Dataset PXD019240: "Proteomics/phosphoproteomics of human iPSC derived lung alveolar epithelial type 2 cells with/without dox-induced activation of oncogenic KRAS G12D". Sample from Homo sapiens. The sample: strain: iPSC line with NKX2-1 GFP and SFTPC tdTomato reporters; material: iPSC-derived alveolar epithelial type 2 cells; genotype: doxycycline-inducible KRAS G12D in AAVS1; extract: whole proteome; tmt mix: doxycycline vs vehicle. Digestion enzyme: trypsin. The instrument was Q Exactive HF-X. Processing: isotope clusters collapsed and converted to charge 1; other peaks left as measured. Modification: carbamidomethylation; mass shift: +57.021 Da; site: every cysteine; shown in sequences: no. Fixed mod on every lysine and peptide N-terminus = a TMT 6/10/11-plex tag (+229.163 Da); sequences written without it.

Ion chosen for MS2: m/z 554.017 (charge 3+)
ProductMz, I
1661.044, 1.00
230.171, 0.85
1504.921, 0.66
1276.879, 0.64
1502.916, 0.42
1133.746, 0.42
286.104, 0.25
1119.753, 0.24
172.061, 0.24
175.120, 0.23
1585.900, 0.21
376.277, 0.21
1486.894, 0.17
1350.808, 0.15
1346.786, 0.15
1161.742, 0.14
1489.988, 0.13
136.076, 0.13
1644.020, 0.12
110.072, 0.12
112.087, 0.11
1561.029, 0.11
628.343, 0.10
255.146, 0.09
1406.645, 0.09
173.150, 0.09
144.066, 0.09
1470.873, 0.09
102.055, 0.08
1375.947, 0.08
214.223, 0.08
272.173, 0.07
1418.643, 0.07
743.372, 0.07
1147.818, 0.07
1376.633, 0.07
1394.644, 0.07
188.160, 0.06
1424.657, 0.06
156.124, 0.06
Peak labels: 230.171: tag ion, 376.277: y1
Sequence: QQVKDVQK
Match confidence: 0.60
Observed mass: 1659.029 Da